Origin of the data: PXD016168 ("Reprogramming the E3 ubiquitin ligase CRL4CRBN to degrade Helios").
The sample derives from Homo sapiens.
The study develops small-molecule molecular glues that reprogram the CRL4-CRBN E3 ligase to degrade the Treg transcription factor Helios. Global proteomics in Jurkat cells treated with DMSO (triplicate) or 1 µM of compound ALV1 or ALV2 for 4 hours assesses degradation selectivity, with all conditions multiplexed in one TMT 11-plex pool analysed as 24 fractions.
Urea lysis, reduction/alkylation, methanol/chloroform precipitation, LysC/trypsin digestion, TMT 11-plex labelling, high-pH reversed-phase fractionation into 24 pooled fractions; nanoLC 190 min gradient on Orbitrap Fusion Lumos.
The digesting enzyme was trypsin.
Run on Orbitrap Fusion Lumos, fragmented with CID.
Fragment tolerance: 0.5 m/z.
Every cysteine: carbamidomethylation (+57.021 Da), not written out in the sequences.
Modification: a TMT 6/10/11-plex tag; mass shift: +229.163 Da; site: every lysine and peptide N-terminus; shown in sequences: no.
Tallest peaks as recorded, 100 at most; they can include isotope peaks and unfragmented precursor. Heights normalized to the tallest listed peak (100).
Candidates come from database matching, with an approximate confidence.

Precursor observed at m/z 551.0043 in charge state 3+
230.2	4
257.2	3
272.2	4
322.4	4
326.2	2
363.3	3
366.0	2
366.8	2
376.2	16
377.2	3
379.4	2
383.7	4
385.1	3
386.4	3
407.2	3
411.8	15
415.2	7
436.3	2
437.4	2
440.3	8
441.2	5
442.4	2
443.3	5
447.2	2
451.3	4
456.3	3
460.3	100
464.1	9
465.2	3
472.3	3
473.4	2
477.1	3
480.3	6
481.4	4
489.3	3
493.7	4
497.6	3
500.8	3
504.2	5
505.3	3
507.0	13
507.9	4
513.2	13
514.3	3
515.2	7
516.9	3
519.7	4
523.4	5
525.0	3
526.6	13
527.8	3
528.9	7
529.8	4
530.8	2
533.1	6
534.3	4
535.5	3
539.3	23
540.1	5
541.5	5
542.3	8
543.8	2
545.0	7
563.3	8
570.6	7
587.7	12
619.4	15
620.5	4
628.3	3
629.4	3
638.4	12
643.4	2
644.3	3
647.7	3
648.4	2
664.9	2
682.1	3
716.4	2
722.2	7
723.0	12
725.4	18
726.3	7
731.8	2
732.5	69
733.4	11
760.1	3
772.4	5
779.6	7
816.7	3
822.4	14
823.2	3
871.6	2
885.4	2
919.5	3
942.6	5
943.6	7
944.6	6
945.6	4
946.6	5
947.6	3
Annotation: 376.2 is y1 | 513.2 is y2 | 628.3 is y3 | 725.4 is y4 | 822.4 is y5 | 411.8 is y5²⁺ | 919.5 is y6 | 460.3 is y6²⁺ | 456.3 is b2 | 619.4 is b3 | 732.5 is b4 | 464.1 is b6²⁺ | 638.4 is b9²⁺ | 377.2 is y1 iso1 | 514.3 is y2 iso1 | 620.5 is b3 iso1 | 726.3 is y4 iso1 | 733.4 is b4 iso1 | 823.2 is y5 iso1
Peptide matches: {"IIYIPPPDHK": "99%"}
Modifications: only the fixed ones
Formula: C74[13C]8H129N15[15N]2O18
Mass error: +0.0 ppm
Bonds covered: 8 of 9
Protein match: ATPase family gene 2 protein homolog B (AFG2B, Q9BVQ7)
Position in protein: 647-656
Taxon: Homo sapiens
Precursor neutral mass: 1649.991 Da
Residues the ladder does not order: I1-I2